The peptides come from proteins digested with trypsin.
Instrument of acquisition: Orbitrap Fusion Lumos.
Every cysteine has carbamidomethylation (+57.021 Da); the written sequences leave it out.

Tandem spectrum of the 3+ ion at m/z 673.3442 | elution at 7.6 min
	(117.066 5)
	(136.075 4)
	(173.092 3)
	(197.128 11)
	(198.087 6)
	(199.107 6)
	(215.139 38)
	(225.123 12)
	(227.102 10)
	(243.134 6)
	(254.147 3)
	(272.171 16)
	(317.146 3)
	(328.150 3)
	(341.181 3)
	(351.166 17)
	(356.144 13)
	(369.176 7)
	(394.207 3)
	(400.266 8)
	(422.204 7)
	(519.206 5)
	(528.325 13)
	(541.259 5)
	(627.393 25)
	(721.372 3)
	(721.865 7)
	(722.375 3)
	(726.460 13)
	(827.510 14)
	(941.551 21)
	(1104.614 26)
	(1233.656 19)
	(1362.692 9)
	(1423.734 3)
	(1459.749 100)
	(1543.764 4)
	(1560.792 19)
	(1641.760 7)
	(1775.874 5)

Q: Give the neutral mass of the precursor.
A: With 1.00728 as the proton mass, (m/z − 1.00728) × 3 = 2017.011 Da.

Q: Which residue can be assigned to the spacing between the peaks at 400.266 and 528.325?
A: A difference of 128.059 is observed; it matches glutamine (Q), residue mass 128.059.

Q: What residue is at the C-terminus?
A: Residue: arginine (R).

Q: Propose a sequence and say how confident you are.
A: ELGSATPEEYNTVVQKPR [very high]

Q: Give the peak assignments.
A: 136.075 -> imm(Y); 173.092 -> internal-AT; 199.107 -> internal-TP; 215.139 -> a2; 225.123 -> b2-H2O; 227.102 -> internal-PE; 243.134 -> b2; 272.171 -> y2; 317.146 -> internal-GSAT; 328.150 -> internal-TPE; 356.144 -> internal-PEE; 369.176 -> b4-H2O; 400.266 -> y3; 519.206 -> internal-PEEY; 528.325 -> y4; 541.259 -> b6-H2O; 627.393 -> y5; 721.372 -> y12-H2O^2+; 721.865 -> y12-NH3^2+; 726.460 -> y6; 827.510 -> y7; 941.551 -> y8; 1104.614 -> y9; 1233.656 -> y10; 1362.692 -> y11; 1459.749 -> y12; 1543.764 -> y13-NH3; 1560.792 -> y13; 1775.874 -> y16

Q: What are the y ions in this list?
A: y2, y3, y4, y5, y6, y7, y8, y9, y10, y11, y12, y13 and y16.

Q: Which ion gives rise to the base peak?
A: For m/z 1459.749, the assignment is y12: the last 12 residues (PEEYNTVVQKPR), charge 1+.